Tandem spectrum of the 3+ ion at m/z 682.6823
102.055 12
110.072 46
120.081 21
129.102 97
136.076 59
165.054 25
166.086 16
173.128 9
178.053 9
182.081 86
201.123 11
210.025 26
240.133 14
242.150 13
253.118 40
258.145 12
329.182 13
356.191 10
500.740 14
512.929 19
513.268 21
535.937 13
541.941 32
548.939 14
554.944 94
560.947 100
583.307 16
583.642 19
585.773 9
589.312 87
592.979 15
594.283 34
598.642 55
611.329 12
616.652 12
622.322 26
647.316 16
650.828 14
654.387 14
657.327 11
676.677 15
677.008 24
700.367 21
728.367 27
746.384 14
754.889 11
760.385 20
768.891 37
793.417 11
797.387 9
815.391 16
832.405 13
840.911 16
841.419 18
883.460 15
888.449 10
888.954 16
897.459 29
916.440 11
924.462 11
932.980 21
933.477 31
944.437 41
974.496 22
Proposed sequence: QDRISGASEKDIVHSGLAY, 99%
Formula: C87H140N26O31; Intensity explained: 50%; Bonds covered: 12 of 18; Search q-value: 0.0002; Protein: Glutamate dehydrogenase 1, mitochondrial (GLUD1, P00367); Location: 494-512
Peak labels: y1 (182.081), y2 (253.118), y6 (647.316), y7 (746.384), y9 (974.496), b6 (657.327), b7 (728.367), b8 (815.391), b9 (944.437), b11^2+ (594.283), b12^2+ (650.828), b13^2+ (700.367), b14^2+ (768.891), b16^2+ (840.911), b17^2+ (897.459), b18^2+ (932.980), b8-H2O (797.387), b11-NH3^2+ (585.773), b14-NH3^2+ (760.385), b16-NH3^2+ (832.405), b17-H2O^2+ (888.449), b17-NH3^2+ (888.954), b18-NH3^2+ (924.462), p-H2O^3+ (676.677), p-NH3^3+ (677.008), internal IS-CO (173.128), internal IS (201.123), internal EK-H2O (240.133), internal GLA (242.150), internal EK (258.145), internal ISGA (329.182), imm E (102.055), imm H (110.072), imm Y (136.076), b16^2+ isotope (841.419), b18^2+ isotope (933.477)

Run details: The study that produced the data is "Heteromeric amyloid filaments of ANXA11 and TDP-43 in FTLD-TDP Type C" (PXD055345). Source organism: Homo sapiens. Conditions of this sample: material: prefrontal cortex, sarkosyl-insoluble filament extract; clinical group: FTLD-TDP type C; extract: sarkosyl-insoluble, chymotrypsin digest; fraction: 2. The digestion used chymotrypsin. Tandem mass spectra were obtained on Q Exactive Plus by means of HCD fragmentation.